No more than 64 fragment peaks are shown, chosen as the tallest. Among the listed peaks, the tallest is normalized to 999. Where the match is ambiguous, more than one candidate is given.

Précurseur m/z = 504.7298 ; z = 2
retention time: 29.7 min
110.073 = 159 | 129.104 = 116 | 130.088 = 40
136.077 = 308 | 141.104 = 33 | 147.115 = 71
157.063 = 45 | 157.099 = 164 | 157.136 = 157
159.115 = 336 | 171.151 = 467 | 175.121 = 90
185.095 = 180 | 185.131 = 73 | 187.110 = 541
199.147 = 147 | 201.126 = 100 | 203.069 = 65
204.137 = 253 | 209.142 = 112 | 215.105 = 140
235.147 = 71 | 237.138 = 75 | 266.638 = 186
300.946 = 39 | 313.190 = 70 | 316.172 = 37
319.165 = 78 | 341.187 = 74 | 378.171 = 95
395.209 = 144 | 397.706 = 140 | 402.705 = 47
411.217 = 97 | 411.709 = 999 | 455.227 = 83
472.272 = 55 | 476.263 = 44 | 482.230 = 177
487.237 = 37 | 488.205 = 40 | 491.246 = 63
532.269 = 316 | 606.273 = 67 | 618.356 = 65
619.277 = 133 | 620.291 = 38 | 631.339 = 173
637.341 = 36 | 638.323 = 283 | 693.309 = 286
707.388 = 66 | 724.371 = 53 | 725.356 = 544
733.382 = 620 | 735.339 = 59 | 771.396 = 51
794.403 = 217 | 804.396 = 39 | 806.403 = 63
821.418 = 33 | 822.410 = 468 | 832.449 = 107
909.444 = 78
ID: SDISDNMAR
Match probability: 90%
Mods: none; Calculated monoisotopic mass: 1007.4342 Da; Matched intensity: 6%; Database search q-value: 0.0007; Residues the ladder does not order: S1-D2, N6-A8
Annotation:
* 175.121 = y1
* 491.246 = y4
* 606.273 = y5
* 693.309 = y6
* 203.069 = b2

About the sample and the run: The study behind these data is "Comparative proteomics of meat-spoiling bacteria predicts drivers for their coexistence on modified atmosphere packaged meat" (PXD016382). Sample conditions: material: bacterial cells; medium: meat simulation medium; time: exponential growth phase. Protease for the digest: trypsin. These are HCD spectra acquired on Q Exactive HF-X.